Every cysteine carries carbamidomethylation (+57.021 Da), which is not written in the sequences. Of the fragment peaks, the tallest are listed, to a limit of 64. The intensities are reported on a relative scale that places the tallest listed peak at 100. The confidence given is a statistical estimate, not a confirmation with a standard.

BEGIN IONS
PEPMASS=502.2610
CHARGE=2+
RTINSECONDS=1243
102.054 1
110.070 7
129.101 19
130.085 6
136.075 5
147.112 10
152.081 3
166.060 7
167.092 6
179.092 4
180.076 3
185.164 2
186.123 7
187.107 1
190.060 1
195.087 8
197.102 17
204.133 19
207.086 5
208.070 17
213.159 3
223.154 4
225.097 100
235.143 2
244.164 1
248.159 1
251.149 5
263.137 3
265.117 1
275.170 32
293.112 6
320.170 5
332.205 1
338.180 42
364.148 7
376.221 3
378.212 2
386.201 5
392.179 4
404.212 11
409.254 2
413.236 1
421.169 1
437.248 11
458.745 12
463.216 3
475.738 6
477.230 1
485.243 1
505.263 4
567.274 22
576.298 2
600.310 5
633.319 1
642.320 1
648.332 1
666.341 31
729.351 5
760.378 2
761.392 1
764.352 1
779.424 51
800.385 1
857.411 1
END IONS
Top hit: SHLVYEAGK
Conf.: secure, 99%
Competing matches: none
Error: -6.0 ppm
Bond coverage: 8 of 8
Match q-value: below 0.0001
Protein match: beta-N-acetylhexosaminidase (Fjoh_2118, A5FI29)
Location: 122-130
Taxon: Flavobacterium johnsoniae
Measured neutral mass: 1002.507 Da
Ions assigned:
102.054,E immonium
110.070,H immonium
129.101,y1-H2O+
130.085,y1-NH3+
136.075,Y immonium
147.112,y1+
185.164,int. LV-CO
186.123,y2-H2O+
187.107,y2-NH3+
197.102,a2+
204.133,y2+
207.086,b2-H2O+
213.159,int. LV
223.154,int. HL-CO
225.097,b2+
235.143,int. VY-CO
251.149,int. HL
263.137,int. VY
265.117,int. YE-CO
275.170,y3+
293.112,int. YE
320.170,b3-H2O+
338.180,b3+
364.148,int. YEA
376.221,int. LVY
386.201,y4-H2O+
392.179,int. VYE
404.212,y4+
409.254,a4+
421.169,int. YEAG
437.248,b4+
458.745,y8++
463.216,int. VYEA
505.263,int. LVYE
567.274,y5+
600.310,b5+
648.332,y6-H2O+
666.341,y6+
729.351,b6+
779.424,y7+
800.385,b7+
857.411,b8+

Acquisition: The analysed material came from Flavobacterium johnsoniae UW101. Conditions of this sample: strain: UW101; material: soluble fraction; extract: SDS-PAGE gel bands, trypsin digest. The digesting enzyme was trypsin. Instrument | Orbitrap Fusion Lumos.